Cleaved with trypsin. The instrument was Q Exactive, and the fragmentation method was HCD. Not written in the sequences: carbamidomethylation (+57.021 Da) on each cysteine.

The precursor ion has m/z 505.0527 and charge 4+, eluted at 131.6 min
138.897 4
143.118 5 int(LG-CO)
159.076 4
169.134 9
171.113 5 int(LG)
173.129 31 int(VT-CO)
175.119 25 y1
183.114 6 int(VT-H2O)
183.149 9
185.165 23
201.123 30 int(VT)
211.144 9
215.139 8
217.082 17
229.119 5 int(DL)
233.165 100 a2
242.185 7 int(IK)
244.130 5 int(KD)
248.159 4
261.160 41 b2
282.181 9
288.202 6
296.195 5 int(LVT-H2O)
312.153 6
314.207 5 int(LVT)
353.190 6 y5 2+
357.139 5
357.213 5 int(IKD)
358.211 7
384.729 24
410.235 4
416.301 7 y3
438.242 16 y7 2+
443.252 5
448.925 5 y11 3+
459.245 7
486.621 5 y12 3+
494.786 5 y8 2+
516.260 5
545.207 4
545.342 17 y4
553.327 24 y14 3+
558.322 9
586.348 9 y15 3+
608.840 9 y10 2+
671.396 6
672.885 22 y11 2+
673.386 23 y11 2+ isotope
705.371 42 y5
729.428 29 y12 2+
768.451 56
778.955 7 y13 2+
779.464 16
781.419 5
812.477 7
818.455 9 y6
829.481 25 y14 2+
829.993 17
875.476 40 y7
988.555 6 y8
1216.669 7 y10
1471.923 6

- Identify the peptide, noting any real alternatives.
    FLVTVIKDLLGLCEIKR: 99%

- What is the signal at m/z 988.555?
  m/z 988.555 is due to y8, that is, the last 8 residues (LGLCEIKR), charge 1+.

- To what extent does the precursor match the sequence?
  The calculated m/z comes out at 505.0524, for an error of +0.6 ppm.

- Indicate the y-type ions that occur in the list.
  y1, y3, y4, y5, y6, y7, y8, y10, y11, y12, y13, y14 and y15.

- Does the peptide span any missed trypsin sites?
  2, after K7 and K16.